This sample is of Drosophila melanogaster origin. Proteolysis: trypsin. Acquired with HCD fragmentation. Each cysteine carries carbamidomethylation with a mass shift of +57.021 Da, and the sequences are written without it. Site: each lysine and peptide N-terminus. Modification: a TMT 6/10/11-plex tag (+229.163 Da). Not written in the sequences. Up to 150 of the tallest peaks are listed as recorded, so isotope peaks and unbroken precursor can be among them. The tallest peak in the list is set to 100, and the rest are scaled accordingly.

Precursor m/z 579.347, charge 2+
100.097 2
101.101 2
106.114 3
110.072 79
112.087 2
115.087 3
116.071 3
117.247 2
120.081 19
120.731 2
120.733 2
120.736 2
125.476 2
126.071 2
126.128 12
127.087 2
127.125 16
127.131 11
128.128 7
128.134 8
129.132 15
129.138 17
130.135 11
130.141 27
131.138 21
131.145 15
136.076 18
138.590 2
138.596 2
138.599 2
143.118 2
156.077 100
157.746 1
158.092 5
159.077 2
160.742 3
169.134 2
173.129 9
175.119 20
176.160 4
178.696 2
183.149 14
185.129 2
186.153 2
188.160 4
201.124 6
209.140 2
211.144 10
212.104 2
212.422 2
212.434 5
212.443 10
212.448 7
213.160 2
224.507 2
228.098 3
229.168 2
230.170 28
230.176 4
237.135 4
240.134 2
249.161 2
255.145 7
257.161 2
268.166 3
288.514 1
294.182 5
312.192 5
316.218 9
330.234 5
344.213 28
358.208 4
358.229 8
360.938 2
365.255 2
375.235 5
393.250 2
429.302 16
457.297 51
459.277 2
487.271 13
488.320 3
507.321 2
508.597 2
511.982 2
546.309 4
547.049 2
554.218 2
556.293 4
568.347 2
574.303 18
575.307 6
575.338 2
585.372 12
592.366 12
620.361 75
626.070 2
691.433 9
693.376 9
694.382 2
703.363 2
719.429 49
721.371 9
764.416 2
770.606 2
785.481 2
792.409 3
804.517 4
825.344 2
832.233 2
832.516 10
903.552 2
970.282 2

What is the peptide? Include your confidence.
NLYVIAVH
Estimated confidence: 0.99

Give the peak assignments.
156.077: y1, 110.072: Imm-H, 620.361: b3, 457.297: b2, 719.429: b4, 344.213: b1, 230.170: cleaved tag, 130.141: reporter, 131.138: reporter, 136.076: Imm-Y, 129.138: reporter, 127.125: reporter, 429.302: a2, 129.132: reporter, 131.145: reporter, 126.128: reporter, 592.366: a3, 130.135: reporter, 127.131: reporter, 832.516: b5, 691.433: a4, 316.218: a1, 128.134: reporter, 255.145: y2, 128.128: reporter, 237.135: y2-H2O, 804.517: a5, 903.552: b6, 213.160: int. VI, 185.129: int. IA

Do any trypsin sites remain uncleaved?
No site was missed.

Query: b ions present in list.
b1, b2, b3, b4, b5 and b6.